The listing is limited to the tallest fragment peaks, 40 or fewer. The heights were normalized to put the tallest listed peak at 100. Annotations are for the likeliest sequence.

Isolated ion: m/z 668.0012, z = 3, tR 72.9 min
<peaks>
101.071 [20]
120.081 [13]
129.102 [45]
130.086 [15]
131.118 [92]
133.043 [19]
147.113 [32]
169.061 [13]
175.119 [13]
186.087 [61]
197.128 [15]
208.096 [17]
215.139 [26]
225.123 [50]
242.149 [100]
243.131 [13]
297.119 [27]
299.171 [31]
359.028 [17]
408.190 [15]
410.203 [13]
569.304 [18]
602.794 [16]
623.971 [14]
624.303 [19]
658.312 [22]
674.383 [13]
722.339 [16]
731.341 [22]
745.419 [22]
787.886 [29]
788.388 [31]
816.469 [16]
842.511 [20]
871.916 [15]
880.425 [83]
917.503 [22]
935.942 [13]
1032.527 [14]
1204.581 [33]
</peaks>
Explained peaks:
y1 +K: 147.113
y5: 674.383
y6 +A: 745.419
y8 +TA: 917.503
y9 +D: 1032.527
y11 +GD: 1204.581
y11++: 602.794
y13++ +EQ: 731.341
y14++ +L: 787.886
y16++ +GQ: 880.425
b2 +LQ: 242.149
b3 +G: 299.171
y1-H2O: 129.102
y1-NH3: 130.086
y12-NH3++: 658.312
y13-H2O++: 722.339
y16-NH3++: 871.916
y17-NH3++: 935.942
b2-NH3: 225.123
b4-NH3: 410.203
internal QG: 186.087
internal LE-CO: 215.139
internal LE: 243.131
immonium Q: 101.071
y14++ M+1: 788.388
Potential peptides:
#1 LQGQLEQGDDTAAERLEK with an M+1 precursor (prob. 0.90)
Modified residues: none
Chemical formula: C82H137N25O33
Calculated mass: 1999.9811 Da
Share of listed intensity explained: 70%
Backbone bonds with an ion: 10 of 17
Precursor neutral mass: 2000.982 Da (M+1 peak)
Order not fixed by the main ion series: L1-Q2, E6-Q7, G8-D9, T11-A12, E14-E17

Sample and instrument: Taxon: Homo sapiens. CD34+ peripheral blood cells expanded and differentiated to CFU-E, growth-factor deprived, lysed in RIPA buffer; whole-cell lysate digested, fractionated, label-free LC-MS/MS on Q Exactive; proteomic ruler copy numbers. Sample conditions: strain: primary erythroid progenitor (CFU-E) cells; material: whole cell lysate; clinical group: healthy donor; treatment: unstimulated, growth factor deprived; method: label-free LC-MS/MS, Q Exactive. Enzymatic digestion was performed using trypsin. Fragmented by HCD.